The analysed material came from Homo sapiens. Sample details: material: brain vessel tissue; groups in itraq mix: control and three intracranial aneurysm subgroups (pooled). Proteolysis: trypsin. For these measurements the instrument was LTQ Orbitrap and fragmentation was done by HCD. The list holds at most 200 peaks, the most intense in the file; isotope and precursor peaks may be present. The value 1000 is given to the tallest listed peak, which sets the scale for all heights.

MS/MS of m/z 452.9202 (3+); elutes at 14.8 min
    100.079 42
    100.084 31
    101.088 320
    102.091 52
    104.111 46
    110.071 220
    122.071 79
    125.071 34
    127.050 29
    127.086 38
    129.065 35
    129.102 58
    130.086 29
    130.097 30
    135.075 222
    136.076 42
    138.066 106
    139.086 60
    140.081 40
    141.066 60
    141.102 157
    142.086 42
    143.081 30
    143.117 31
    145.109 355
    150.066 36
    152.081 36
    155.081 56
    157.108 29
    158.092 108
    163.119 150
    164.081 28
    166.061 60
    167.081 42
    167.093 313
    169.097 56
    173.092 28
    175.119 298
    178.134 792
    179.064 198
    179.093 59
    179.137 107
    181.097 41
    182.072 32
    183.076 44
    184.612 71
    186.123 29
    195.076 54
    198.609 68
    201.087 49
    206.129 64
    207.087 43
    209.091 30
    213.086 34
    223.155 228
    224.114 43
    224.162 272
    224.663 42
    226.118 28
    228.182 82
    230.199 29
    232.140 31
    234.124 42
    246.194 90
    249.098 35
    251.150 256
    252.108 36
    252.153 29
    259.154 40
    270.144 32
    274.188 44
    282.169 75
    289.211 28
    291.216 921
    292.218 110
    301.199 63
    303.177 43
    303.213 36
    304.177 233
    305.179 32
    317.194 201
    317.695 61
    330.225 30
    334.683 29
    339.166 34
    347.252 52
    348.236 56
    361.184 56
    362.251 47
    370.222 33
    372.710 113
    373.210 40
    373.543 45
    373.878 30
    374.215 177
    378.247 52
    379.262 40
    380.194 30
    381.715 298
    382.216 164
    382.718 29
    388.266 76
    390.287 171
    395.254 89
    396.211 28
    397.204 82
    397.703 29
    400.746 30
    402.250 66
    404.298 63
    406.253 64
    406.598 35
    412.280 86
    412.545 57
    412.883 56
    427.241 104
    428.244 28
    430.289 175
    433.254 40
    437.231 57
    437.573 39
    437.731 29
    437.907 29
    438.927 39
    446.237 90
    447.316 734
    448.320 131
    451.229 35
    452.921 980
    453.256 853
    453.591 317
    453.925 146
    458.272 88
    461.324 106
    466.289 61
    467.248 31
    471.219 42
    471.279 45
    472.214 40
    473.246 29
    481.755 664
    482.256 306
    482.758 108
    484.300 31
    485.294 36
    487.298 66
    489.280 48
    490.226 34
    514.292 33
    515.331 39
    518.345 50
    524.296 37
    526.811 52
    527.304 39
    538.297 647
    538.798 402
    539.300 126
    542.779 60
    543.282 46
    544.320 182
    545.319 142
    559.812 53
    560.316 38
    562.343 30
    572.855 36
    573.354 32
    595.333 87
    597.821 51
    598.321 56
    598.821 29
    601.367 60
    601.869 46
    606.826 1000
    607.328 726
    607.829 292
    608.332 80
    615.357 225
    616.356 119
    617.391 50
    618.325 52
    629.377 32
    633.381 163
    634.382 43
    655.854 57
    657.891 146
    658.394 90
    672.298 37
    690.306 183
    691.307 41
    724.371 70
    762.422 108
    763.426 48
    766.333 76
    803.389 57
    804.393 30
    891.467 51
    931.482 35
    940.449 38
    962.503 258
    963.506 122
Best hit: [iTRAQ4plex]-HIAEEADRK[iTRAQ4plex]
Confidence: confident
Runners-up: none close
Mods: an iTRAQ 4-plex tag on the N-terminus and an iTRAQ 4-plex tag on K9
Formula: C52[13C]6H97N17[15N]2O18
Measured neutral mass: 1355.739 Da
Residues whose order the peaks leave open: none
Marked peaks: 110.071: Imm-H; 145.109: intact tag; 224.162: y2++; 224.663: y2++ isotope; 274.188: y1-NH3; 282.169: b1; 291.216: y1; 292.218: y1 isotope; 317.194: y4++; 317.695: y4++ isotope; 372.710: y5-H2O++; 373.210: y5-H2O++ isotope; 381.715: y5++; 382.216: y5++ isotope; 382.718: y5++ 2nd isotope; 395.254: b2; 430.289: y2-NH3; 437.231: y6-H2O++; 437.731: y6-H2O++ isotope; 446.237: y6++; 447.316: y2; 448.320: y2 isotope; 452.921: parent+++; 453.256: parent+++ isotope; 453.591: parent+++ 2nd isotope; 453.925: parent+++ 3rd isotope; 466.289: b3; 472.214: int EADR; 473.246: y7-NH3++; 481.755: y7++; 482.256: y7++ isotope; 482.758: y7++ 2nd isotope; 538.297: y8++; 538.798: y8++ isotope; 539.300: y8++ 2nd isotope; 562.343: y3; 595.333: b4; 633.381: y4; 634.382: y4 isotope; 724.371: b5; 762.422: y5; 763.426: y5 isotope; 891.467: y6; 962.503: y7; 963.506: y7 isotope